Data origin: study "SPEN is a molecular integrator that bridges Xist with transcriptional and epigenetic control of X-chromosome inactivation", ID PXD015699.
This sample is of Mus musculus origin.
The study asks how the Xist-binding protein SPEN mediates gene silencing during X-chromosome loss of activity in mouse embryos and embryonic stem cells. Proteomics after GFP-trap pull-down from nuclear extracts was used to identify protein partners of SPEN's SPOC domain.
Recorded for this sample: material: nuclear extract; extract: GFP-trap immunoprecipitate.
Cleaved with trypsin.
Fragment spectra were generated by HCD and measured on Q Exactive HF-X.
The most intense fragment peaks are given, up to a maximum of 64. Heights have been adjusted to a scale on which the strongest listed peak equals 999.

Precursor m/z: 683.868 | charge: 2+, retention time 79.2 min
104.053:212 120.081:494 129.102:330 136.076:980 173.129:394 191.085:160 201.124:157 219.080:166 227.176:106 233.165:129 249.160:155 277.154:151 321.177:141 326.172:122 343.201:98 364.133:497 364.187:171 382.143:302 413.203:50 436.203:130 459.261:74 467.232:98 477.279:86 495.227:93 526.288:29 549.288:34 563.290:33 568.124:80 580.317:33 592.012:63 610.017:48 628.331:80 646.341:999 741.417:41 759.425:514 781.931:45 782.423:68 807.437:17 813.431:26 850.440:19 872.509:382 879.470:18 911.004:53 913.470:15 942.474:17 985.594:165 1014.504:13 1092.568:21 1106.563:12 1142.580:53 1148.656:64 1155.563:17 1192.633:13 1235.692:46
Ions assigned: 104.05 (imm M) | 129.10 (y(1)-H2O) | 136.08 (imm Y) | 191.09 (a(2)) | 219.08 (b(2)) | 227.18 (int LL) | 249.16 (int YL-CO) | 277.15 (int YL) | 321.18 (y(3)) | 326.17 (int PLD) | 364.13 (b(3)-H2O) | 364.19 (int SYL) | 382.14 (b(3)) | 413.20 (int PLDS) | 436.20 (y(4)) | 467.23 (a(4)) | 495.23 (b(4)) | 549.29 (y(5)) | 628.33 (y(6)-H2O) | 646.34 (y(6)) | 741.42 (y(7)-H2O) | 759.43 (y(7)) | 872.51 (y(8)) | 985.59 (y(9)) | 1148.66 (y(10)) | 1235.69 (y(11))
Proposed sequence: MSYLLLPLDSSK
Probability correct: 99%
Also possible: none
Modified residues: none | Chemical formula: C62H103N13O19S | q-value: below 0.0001 | Organism: Mus musculus | Measured neutral mass: 1365.721 Da | Residues the ladder does not order: S10-K12